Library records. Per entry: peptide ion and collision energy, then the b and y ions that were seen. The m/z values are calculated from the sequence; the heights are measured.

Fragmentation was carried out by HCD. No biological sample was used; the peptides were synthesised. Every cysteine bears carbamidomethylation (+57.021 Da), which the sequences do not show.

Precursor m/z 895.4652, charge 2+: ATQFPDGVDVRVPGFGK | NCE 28
147.113 4 y1
173.092 3 b2
204.134 8 y2
301.151 55 b3
448.219 31 b4
505.277 33 y5
565.819 5 y11 2+
671.859 63 y13 2+
745.394 40 y14 2+
809.423 14 y15 2+
816.389 4 b8
859.515 37 y8
859.947 9 y16 2+
931.416 5 b9
1130.632 25 y11
1186.585 8 b11
1245.659 8 y12
1285.654 13 b12
1342.711 100 y13
1489.780 13 y14

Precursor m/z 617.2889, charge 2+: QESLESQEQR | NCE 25
175.119 13 y1
258.108 34 b2
303.178 17 y2
345.140 11 b3
388.680 2 y6 2+
432.220 20 y3
445.222 6 y7 2+
458.225 5 b4
488.738 7 y8 2+
560.279 21 y4
587.267 9 b5
647.311 100 y5
674.299 5 b6
776.353 66 y6
802.358 5 b7
889.437 15 y7
976.469 53 y8
1105.512 5 y9

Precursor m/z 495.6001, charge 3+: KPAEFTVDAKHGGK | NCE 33
131.081 1 y3 2+
147.113 11 y1
199.611 8 y4 2+
204.134 8 y2
226.155 11 b2
261.156 34 y3
263.658 7 y5 2+
297.192 5 b3
299.177 67 y6 2+
337.679 5 b6 2+
356.690 19 y7 2+
398.215 84 y4
406.225 10 y8 2+
426.235 14 b4
444.727 1 b8 2+
456.749 8 y9 2+
480.245 2 b9 2+
526.310 22 y5
530.283 14 y10 2+
573.303 29 b5
594.804 17 y11 2+
597.347 39 y6
612.822 2 b11 2+
630.323 29 y12 2+
641.333 2 b12 2+
669.844 28 b13 2+
674.351 45 b6
678.849 100 y13 2+
712.374 87 y7
773.419 6 b7
811.442 26 y8
888.446 18 b8
912.490 22 y9
959.483 6 b9
1059.558 14 y10
1087.578 2 b10
1188.601 7 y11
1259.638 4 y12

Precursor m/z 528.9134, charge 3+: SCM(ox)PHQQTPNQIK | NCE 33
147.113 20 y1
248.070 57 b2
260.197 13 y2
300.179 13 y5 2+
350.703 2 y6 2+
379.141 5 b6 2+
388.255 6 y3
395.105 9 b3
443.171 3 b7 2+
478.762 3 y8 2+
493.695 3 b8 2+
502.298 6 y4
547.291 100 y9 2+
595.817 93 y10 2+
599.242 4 b10 2+
599.351 82 y5
629.217 7 b5
663.272 3 b11 2+
669.335 44 y11 2+
700.399 25 y6
749.350 16 y12 2+
757.276 2 b6
828.457 18 y7
885.334 4 b7
956.516 23 y8
986.382 5 b8
1093.575 7 y9
1190.628 5 y10

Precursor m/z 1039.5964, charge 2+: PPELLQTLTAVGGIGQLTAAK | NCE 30
147.113 8 y1
218.150 13 y2
289.187 19 y3
324.155 18 b3
390.235 22 y4
437.239 17 b4
503.319 14 y5
550.324 26 b5
678.382 11 b6
688.399 30 y7
779.430 36 b7
801.483 11 y8
858.504 22 y9
892.514 26 b8
915.526 100 y10
1014.594 43 y11
1064.599 16 b10
1085.631 43 y12
1163.667 27 b11
1186.679 73 y13
1299.763 42 y14

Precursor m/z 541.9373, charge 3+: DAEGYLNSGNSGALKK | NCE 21
147.113 3 y1
187.071 37 b2
316.114 13 b3
373.135 4 b4
431.243 3 y9 2+
488.265 11 y10 2+
544.807 21 y11 2+
626.338 16 y12 2+
649.283 2 b6
654.849 100 y13 2+
719.370 93 y14 2+

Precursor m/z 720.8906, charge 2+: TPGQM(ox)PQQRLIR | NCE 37
175.119 100 y1
199.108 16 b2
288.203 15 y2
384.188 16 b4
401.287 10 y3
455.783 27 y7 2+
670.367 6 y11 2+
910.558 18 y7

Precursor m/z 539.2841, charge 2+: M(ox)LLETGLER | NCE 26
175.119 4 y1
261.127 51 b2
304.162 4 y2
374.211 48 b3
409.224 2 y7 2+
417.246 2 y3
474.267 19 y4
503.253 11 b4
575.315 39 y5
604.301 4 b5
661.323 1 b6
704.357 83 y6
774.407 1 b7
817.441 100 y7
903.449 1 b8
930.525 10 y8

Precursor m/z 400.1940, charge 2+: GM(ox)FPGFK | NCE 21
147.113 5 y1
205.064 48 b2
224.631 1 y4 2+
294.181 3 y2
298.166 2 y5 2+
351.203 5 y3
352.133 10 b3
371.683 13 y6 2+
448.255 47 y4
506.207 1 b5
595.324 100 y5
653.275 2 b6
742.359 1 y6

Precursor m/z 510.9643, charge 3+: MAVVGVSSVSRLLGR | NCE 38
175.119 13 y1
203.085 55 b2
232.140 3 y2
302.153 18 b3
307.708 1 y5 2+
345.224 3 y3
351.224 1 y6 2+
400.759 1 y7 2+
444.275 4 y8 2+
458.243 1 b5
458.309 5 y4
487.791 13 y9 2+
537.325 10 y10 2+
565.836 100 y11 2+
614.410 1 y5
615.370 94 y12 2+
664.904 49 y13 2+
700.423 30 y14 2+
701.442 7 y6
887.542 1 y8
974.574 5 y9
1073.643 2 y10
1130.664 1 y11

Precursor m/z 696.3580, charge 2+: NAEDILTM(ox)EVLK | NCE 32
147.113 18 y1
186.087 95 b2
260.197 19 y2
315.130 40 b3
359.265 12 y3
425.241 8 y7 2+
430.157 63 b4
488.308 13 y4
543.241 14 b5
635.343 22 y5
656.325 5 b6
736.391 90 y6
849.475 100 y7
962.559 33 y8
1077.586 60 y9
1206.629 48 y10

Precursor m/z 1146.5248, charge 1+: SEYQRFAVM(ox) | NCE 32
166.053 5 y1
217.082 7 b2
265.122 4 y2
380.145 13 b3
483.227 5 y4
508.204 11 b4
664.305 61 b5
811.373 14 b6
882.410 32 b7
930.450 18 y7
981.479 100 b8